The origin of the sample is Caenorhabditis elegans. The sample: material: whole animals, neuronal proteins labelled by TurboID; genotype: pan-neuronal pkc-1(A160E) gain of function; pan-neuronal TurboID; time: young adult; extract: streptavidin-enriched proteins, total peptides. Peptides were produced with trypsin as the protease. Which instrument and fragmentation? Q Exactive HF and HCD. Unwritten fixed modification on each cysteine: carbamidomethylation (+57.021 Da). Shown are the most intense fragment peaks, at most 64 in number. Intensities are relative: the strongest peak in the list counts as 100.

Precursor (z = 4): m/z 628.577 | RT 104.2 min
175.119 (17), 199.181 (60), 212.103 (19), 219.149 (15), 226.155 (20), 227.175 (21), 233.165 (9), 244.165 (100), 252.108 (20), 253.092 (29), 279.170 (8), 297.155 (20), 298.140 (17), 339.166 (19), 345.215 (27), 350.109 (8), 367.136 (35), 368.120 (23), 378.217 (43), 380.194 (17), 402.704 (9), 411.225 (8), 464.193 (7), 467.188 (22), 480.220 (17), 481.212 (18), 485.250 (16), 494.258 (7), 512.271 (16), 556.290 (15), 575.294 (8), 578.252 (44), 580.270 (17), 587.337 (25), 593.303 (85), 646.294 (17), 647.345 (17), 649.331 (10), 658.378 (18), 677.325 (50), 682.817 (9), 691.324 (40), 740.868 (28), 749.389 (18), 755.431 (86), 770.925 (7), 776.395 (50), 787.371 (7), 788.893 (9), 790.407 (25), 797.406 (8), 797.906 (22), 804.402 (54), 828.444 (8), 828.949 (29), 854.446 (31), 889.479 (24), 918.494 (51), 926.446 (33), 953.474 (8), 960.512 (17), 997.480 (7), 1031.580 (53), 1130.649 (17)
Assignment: LLNHDPNPIDDHVIYPAELTPK
Estimated confidence: very high
Modifications: none | Elemental formula: C114H175N29O35 | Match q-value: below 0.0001 | Order not shown by the fragments: N3-D5, P6-N7, P8-I9, D10-H12, E18-L19, P21-K22
Labelled peaks: a_2 = 199.181 | int(PN) = 212.103 | y_2-H2O = 226.155 | b_2 = 227.175 | y_2 = 244.165 | int(NH) = 252.108 | int(HD) = 253.092 | b_5²⁺ = 297.155 | int(PAE) = 298.140 | y_3 = 345.215 | int(NHD) = 367.136 | int(DDH) = 368.120 | y_7²⁺ = 378.217 | b_7²⁺ = 402.704 | int(PAEL) = 411.225 | int(DDHV) = 467.188 | int(LNHD) = 480.220 | int(PAELT) = 512.271 | b_5-H2O = 575.294 | y_5 = 587.337 | b_5 = 593.303 | y_6 = 658.378 | int(PIDDHV) = 677.325 | b_12-NH3²⁺ = 682.817 | b_12²⁺ = 691.324 | b_13²⁺ = 740.868 | y_13²⁺ = 749.389 | y_7 = 755.431 | b_7-NH3 = 787.371 | b_14-NH3²⁺ = 788.893 | b_14²⁺ = 797.406 | b_7 = 804.402 | y_15²⁺ = 854.446 | y_8 = 918.494 | y_9 = 1031.580 | y_10 = 1130.649